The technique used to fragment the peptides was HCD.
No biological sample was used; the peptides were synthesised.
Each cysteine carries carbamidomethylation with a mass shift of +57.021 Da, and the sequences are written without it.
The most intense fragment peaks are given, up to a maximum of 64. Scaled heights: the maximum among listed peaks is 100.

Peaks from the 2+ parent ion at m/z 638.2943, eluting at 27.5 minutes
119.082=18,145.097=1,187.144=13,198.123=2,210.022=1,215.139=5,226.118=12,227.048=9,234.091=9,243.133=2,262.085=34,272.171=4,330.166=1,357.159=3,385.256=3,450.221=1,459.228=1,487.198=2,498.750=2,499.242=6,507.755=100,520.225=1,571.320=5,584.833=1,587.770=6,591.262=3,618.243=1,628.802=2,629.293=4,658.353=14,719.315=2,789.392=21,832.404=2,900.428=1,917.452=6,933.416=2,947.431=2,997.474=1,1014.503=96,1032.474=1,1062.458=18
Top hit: TCPQMSGELPR [firm]
Theoretical neutral mass: 1274.5747 Da
Bonds covered: 8 of 10
Residues whose order the peaks leave open: G7-E8, P10-R11
Annotated peaks: 198.123 PQ-CO internal, 226.118 PQ internal, 234.091 a2, 243.133 EL internal, 262.085 b2, 272.171 y2, 357.159 PQM internal, 385.256 y3, 450.221 y8-H2O²⁺, 459.228 y8²⁺, 487.198 b4, 498.750 y9-H2O²⁺, 499.242 y9-NH3²⁺, 507.755 y9²⁺, 571.320 y5, 587.770 y10²⁺, 618.243 b5, 629.293 precursor-H2O²⁺, 658.353 y6, 789.392 y7, 900.428 y8-NH3, 917.452 y8, 997.474 y9-NH3, 1014.503 y9
Probable co-eluting peptide: TLDDLQAEEDK [z=2] - 215.139 b2, 330.166 b3, 520.225 y4, 591.262 y5, 832.404 y7, 947.431 y8, 1062.458 y9